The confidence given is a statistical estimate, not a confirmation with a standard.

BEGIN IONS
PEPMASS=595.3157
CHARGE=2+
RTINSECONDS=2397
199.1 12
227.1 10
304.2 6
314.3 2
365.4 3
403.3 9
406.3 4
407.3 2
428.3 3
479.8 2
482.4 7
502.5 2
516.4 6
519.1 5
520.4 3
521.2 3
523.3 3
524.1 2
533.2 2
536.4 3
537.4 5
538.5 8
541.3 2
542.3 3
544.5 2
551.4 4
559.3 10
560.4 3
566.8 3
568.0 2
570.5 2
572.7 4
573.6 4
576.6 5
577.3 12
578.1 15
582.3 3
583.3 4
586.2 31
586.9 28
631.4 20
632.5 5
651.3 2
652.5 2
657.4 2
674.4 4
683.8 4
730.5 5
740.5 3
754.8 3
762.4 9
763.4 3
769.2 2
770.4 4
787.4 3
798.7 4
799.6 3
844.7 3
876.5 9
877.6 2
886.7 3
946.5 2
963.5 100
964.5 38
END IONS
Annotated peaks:
* 304.2 = y2 +ER
* 403.3 = y3 +V
* 516.4 = y4 +I
* 631.4 = y5 +D
* 762.4 = y6 +M
* 876.5 = y7 +N
* 963.5 = y8 +S
* 227.1 = b2 +II
* 314.3 = b3 +S
* 428.3 = b4 +N
* 559.3 = b5 +M
* 674.4 = b6 +D
* 787.4 = b7 +I
* 946.5 = y8-NH3
* 541.3 = b5-H2O
* 542.3 = b5-NH3
* 657.4 = b6-NH3
* 770.4 = b7-NH3
* 199.1 = a2
* 586.2 = precursor-H2O++
* 560.4 = b5 iso1
* 632.5 = y5 iso1
* 763.4 = y6 iso1
* 877.6 = y7 iso1
* 964.5 = y8 iso1
First choice: IISNMDIVER (0.99)
Modifications: none
Precursor error: -0.3 ppm
Explained intensity: 63%
Backbone bonds with an ion: 7 of 9
Order not fixed by the main ion series: E9-R10

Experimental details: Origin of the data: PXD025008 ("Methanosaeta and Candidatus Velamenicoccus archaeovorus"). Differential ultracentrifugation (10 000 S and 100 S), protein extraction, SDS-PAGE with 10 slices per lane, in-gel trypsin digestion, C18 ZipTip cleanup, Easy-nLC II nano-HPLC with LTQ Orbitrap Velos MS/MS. The sample: run type: fraction series; organism: Methanosaeta and Candidatus Velamenicoccus archaeovorus (enrichment culture); material: cells; medium: methanogenic medium with limonene as carbon source; fraction: gel slice 01. Enzymatic digestion was performed using trypsin. Instrument = LTQ Orbitrap Velos; fragmentation = CID. Fragments were measured at unit resolution, so match them within 0.5 m/z.